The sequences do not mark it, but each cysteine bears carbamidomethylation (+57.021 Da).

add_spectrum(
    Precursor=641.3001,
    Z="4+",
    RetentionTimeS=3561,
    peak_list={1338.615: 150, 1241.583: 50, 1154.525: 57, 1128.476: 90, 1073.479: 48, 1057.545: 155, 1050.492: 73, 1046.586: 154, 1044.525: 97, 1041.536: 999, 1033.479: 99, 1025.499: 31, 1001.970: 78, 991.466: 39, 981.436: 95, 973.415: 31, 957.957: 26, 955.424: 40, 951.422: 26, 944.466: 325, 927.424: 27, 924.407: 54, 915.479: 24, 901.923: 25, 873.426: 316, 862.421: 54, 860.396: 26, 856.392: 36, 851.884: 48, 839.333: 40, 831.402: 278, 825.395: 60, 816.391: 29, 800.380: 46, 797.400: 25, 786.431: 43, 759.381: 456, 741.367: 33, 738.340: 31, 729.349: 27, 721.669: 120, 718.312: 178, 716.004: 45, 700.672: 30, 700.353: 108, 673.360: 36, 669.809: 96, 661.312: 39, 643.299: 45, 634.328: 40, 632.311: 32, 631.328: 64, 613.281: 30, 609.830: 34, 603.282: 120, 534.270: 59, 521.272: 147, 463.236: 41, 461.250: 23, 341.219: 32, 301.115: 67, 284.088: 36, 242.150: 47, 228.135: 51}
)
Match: GQDVPSLM(+15.99)KDHPSYEYHTWQK (prob. 99%)
Mods: oxidation on M8
Monoisotopic mass: 2561.1645 Da
Precursor error: +2.6 ppm
Intensity explained: 17%
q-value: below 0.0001
Fragment annotation: {"284.088": "b3-17", "301.115": "b3", "461.250": "y3", "661.312": "b12(2+)", "669.809": "y10(2+)", "721.669": "y17(3+)", "738.340": "y11(2+)", "862.421": "y6", "924.407": "y14-18(2+)", "981.436": "y15-17(2+)", "991.466": "y7", "1033.479": "y16(2+)", "1073.479": "y17-17(2+)", "1154.525": "y8", "1338.615": "y10"}

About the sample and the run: The study's record names Homo sapiens and Toxoplasma gondii RH. Conditions of this sample: strain: RH AP2XII-1 mAID / AP2XI-2 mAID; material: infected human foreskin fibroblast cells; genotype: AP2XII-1 and AP2XI-2 conditional double knockdown (auxin-inducible degron); treatment: indole-3-acetic acid (AP2 depletion); time: 48 h; medium: DMEM with 10% fetal bovine serum. For digestion, trypsin was used. The data come from Q Exactive HF.